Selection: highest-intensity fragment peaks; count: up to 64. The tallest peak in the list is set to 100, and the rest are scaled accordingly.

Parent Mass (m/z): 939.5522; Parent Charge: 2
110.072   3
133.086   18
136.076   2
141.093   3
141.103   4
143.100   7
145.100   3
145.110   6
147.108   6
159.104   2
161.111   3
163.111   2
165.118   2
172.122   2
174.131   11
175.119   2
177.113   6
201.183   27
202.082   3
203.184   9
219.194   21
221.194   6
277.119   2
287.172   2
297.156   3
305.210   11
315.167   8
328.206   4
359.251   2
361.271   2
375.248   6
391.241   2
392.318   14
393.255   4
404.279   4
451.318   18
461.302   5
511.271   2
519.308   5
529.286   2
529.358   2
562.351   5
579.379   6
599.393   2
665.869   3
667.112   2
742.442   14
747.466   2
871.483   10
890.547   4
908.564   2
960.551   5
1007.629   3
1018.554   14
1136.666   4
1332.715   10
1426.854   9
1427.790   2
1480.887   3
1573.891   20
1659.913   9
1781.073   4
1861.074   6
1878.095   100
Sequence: LK[iTRAQ8plex]NSLFEYQK[iTRAQ8plex]
Posterior probability: 90%
Monoisotopic mass: 1877.0872 Da | Precursor error: +1.4 ppm | Bonds covered: 7 of 9 | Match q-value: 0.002 | Protein: Fibrinogen alpha chain (FGA, P02671) | Residues: 88-97 | Species: Homo sapiens | Neutral mass: 1877.090 Da | Stretches of unproven order: L1-K2, N3-S4
Fragment assignments:
110.072   3 unassigned
133.086   18 unassigned
136.076   2 Y immonium
141.093   3 unassigned
141.103   4 unassigned
143.100   7 unassigned
145.100   3 unassigned
145.110   6 unassigned
147.108   6 unassigned
159.104   2 unassigned
161.111   3 unassigned
163.111   2 unassigned
165.118   2 unassigned
172.122   2 unassigned
174.131   11 unassigned
175.119   2 unassigned
177.113   6 unassigned
201.183   27 unassigned
202.082   3 unassigned
203.184   9 unassigned
219.194   21 unassigned
221.194   6 unassigned
277.119   2 unassigned
287.172   2 unassigned
297.156   3 unassigned
305.210   11 unassigned
315.167   8 unassigned
328.206   4 unassigned
359.251   2 unassigned
361.271   2 unassigned
375.248   6 unassigned
391.241   2 unassigned
392.318   14 unassigned
393.255   4 unassigned
404.279   4 unassigned
451.318   18 y1
461.302   5 unassigned
511.271   2 unassigned
519.308   5 unassigned
529.286   2 unassigned
529.358   2 unassigned
562.351   5 y2-NH3
579.379   6 y2
599.393   2 unassigned
665.869   3 unassigned
667.112   2 unassigned
742.442   14 y3
747.466   2 b4
871.483   10 y4
890.547   4 unassigned
908.564   2 unassigned
960.551   5 unassigned
1007.629   3 b6
1018.554   14 y5
1136.666   4 b7
1332.715   10 y8
1426.854   9 unassigned
1427.790   2 b9
1480.887   3 unassigned
1573.891   20 unassigned
1659.913   9 unassigned
1781.073   4 unassigned
1861.074   6 unassigned
1878.095   100 prec

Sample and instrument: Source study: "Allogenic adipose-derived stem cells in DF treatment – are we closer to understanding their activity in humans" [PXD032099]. The biological source of the sample is Homo sapiens. Experimental condition: material: wound scraping; clinical group: neuropathic diabetic foot ulcer. Protease used: trypsin. The data come from Q Exactive. Fragment peaks have been charge-reduced to 1+ wherever their charge could be determined.